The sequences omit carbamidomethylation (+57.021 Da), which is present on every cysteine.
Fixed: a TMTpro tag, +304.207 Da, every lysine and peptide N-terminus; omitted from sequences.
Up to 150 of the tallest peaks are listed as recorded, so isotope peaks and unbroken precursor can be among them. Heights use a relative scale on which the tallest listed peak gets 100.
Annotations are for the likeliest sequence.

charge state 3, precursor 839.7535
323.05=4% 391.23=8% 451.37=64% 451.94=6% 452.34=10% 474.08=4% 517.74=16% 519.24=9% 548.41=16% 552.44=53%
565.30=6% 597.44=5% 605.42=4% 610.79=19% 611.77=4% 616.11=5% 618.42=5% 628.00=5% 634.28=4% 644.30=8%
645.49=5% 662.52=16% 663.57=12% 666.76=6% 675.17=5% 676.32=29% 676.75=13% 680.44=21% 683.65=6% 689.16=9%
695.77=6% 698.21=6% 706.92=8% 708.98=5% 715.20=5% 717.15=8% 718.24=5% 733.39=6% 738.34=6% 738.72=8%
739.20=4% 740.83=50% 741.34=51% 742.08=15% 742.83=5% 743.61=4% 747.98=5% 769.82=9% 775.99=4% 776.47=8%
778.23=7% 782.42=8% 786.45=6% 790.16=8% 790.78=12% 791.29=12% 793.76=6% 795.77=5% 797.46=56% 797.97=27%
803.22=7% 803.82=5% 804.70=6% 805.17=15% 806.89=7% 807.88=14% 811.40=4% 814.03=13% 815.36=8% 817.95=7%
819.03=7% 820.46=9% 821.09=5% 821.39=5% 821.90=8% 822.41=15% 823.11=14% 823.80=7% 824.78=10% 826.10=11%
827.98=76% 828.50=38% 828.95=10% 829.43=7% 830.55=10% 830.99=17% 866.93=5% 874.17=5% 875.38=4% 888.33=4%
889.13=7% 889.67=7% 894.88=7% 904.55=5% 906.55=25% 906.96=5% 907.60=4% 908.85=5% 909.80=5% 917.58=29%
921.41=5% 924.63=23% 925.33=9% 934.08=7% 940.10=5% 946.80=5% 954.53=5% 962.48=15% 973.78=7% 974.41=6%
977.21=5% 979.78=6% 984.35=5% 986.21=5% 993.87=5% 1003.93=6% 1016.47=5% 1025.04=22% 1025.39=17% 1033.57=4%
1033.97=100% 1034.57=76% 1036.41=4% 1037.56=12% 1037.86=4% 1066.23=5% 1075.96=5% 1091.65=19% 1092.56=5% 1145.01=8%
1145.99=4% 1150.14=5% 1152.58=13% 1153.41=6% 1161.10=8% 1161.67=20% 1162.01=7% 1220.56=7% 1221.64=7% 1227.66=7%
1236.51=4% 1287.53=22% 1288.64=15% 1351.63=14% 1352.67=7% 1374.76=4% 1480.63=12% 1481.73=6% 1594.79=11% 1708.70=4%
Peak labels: 451.37 = y1, 552.44 = y2, 610.79 = b8++, 662.52 = y3-H2O, 676.32 = b9++, 680.44 = y3, 741.34 = b10++, 797.46 = b11++, 827.98 = y11++, 906.55 = y5-H2O, 924.63 = y5, 962.48 = b6, 1025.04 = b15-H2O++, 1033.97 = b15++, 1037.56 = y6, 1091.65 = b7, 1092.56 = b7 isotope, 1220.56 = b8, 1351.63 = b9, 1352.67 = b9 isotope, 1480.63 = b10, 1481.73 = b10 isotope
Peptide matches:
- TVNEDVEEMEIDEQTK (prob. 99%)
Modifications: only the fixed ones | Molecular formula: C93[13C]14H175N21[15N]4O41S | Mass error: -2.5 ppm | Share of listed intensity explained: 37% | Cleavages seen: 10 of 15 | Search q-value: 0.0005 | From protein: Bromodomain adjacent to zinc finger domain protein 1A (BAZ1A, Q9NRL2) | Protein positions: 1030-1045 | Precursor neutral mass: 2516.239 Da | Order not shown by the fragments: T1-D5, D12-E13

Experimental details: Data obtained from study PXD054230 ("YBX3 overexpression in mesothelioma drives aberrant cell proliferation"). The sample material stems from Homo sapiens. Sample conditions: material: cultured cells; mixed conditions: mesothelioma patient-derived cell lines 7T, 8T, 13T and healthy primary control cells. Protease: trypsin. The spectra come from Orbitrap Fusion Lumos, and fragmentation was by CID. Fragment m/z values are accurate only to about 0.5.